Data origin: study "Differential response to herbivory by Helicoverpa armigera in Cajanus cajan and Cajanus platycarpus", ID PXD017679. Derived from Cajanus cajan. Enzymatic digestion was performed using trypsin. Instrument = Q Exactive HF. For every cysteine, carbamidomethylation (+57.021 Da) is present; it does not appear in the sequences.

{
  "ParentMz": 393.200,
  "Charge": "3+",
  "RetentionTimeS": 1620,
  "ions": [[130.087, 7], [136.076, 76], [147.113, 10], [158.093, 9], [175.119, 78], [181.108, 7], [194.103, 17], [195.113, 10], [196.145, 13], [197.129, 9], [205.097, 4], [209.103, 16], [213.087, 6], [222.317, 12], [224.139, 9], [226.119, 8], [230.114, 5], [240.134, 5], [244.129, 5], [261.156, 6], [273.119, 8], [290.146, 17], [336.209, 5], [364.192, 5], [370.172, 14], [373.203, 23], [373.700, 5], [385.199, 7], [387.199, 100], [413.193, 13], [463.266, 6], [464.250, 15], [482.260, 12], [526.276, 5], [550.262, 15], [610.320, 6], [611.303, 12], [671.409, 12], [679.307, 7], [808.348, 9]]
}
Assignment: QLKEEYPDR
P(correct): 99%
Competing matches: none found
Chemical formula: C51H80N14O18 | Theoretical neutral mass: 1176.5775 Da | Cleavages seen: 6 of 8
Assignments:
| m/z | ion |
|---|---|
| 136.076 | immonium Y |
| 158.093 | y1-17 |
| 175.119 | y1 |
| 194.103 | y3^2 |
| 213.087 | internal PD |
| 224.139 | b2-18 |
| 273.119 | y2-17 |
| 290.146 | y2 |
| 370.172 | y3-17 |
| 387.199 | y3 |
| 482.260 | b4-17 |
| 550.262 | y4 |
| 610.320 | b5-18 |
| 611.303 | b5-17 |
| 679.307 | y5 |
| 808.348 | y6 |